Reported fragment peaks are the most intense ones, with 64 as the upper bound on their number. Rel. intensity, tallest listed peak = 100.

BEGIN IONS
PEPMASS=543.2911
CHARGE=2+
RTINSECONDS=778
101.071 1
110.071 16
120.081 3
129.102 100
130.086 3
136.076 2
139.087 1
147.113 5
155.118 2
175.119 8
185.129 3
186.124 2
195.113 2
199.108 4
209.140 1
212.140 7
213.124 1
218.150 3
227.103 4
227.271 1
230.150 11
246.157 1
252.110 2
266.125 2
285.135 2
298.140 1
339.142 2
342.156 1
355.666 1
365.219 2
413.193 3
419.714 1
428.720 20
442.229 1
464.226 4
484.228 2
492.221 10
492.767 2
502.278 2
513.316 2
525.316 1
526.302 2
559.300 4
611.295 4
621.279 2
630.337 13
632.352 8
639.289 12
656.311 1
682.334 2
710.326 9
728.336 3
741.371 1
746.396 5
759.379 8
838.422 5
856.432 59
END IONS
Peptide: TKPEAGHFAK
Assignment confidence: high, 99%
Mods: none
Chemical formula: C49H76N14O14
Error: +1.0 ppm
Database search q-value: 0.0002
Precursor neutral mass: 1084.568 Da
Fragment annotation:
m/z 129.102: y1-H2O
m/z 856.432: y8
m/z 428.720: y8 2+
m/z 110.071: Imm-H
m/z 630.337: y6
m/z 639.289: internal PEAGHF
m/z 230.150: b2
m/z 492.221: internal PEAGH
m/z 759.379: y7
m/z 212.140: b2-H2O
m/z 147.113: y1
m/z 838.422: y8-H2O
m/z 227.103: internal PE
m/z 199.108: internal PE-CO
m/z 559.300: y5
m/z 218.150: y2
m/z 413.193: internal AGHF
m/z 120.081: Imm-F
m/z 130.086: y1-NH3
m/z 365.219: y3
m/z 502.278: y4
m/z 492.767: y9 2+
m/z 266.125: internal AGH
m/z 285.135: internal HF
m/z 741.371: y7-H2O
m/z 298.140: internal PEA
m/z 419.714: y8-H2O 2+
m/z 342.156: internal GHF
m/z 213.124: b2-NH3

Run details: The digesting enzyme was trypsin. Fragmented by HCD.